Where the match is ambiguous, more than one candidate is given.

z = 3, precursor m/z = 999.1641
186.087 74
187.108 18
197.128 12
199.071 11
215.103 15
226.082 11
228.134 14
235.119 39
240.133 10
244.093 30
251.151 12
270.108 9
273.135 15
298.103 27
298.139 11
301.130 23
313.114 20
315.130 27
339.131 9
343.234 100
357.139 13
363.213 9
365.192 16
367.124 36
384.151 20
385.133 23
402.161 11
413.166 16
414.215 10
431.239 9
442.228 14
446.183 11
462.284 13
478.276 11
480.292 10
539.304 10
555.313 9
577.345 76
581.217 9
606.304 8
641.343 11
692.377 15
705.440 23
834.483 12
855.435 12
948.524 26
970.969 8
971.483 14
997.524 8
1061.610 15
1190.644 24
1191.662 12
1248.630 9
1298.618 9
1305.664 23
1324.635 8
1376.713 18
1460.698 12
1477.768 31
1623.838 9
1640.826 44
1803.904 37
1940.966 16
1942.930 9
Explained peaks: y3 343.234, y5 577.345, b2 186.087, y14 1640.826, int. PH 235.119, y15 1803.904, y13 1477.768, int. NE 244.093, b3 315.130, b3-NH3 298.103, y8 948.524, y10 1190.644, b4-NH3 385.133, y6 705.440, int. HY 301.130, b4-H2O 384.151, int. SV 187.108, y12 1376.713, int. NLH 365.192, y16 1940.966, y9 1061.610, int. HY-CO 273.135, int. VD 215.103, int. LN 228.134, int. DVLN 442.228, y4-H2O 462.284, y7 834.483, int. PV 197.128, int. LH 251.151, b4 402.161, int. NE-H2O 226.082, int. LNLH 478.276, int. LHY 414.215, y4 480.292, int. PHPV 431.239, int. KPH 363.213, y16²⁺ 970.969
Rank 1: ANESVDVLNLHYYTADELNEKPHPVK 99%
Modified residues: none | Formula: C133H203N35O44 | Monoisotopic mass: 2994.4723 Da | Mass error: -0.6 ppm | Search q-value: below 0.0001 | Protein: Flagellum targeting protein kharon1 (LMXM_36_5850, E9AU20) | Residues: 260-285 | Taxon: Leishmania mexicana | Measured neutral mass: 2994.470 Da | Residues the ladder does not order: A1-N2, V5-L10, A15-D16, P24-K26

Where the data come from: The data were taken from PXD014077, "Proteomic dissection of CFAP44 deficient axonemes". The sample under study is from Leishmania mexicana MHOM/GT/2001/U1103. Recorded for this sample: strain: MHOM/GT/2001/U1103 Cas9 T7; material: flagellar skeletons (axonemes) of promastigotes; genotype: parental (Cas9 T7); extract: detergent- and salt-insoluble flagellar skeleton fraction. enzyme=trypsin. The spectra come from Q Exactive, and fragmentation was by HCD.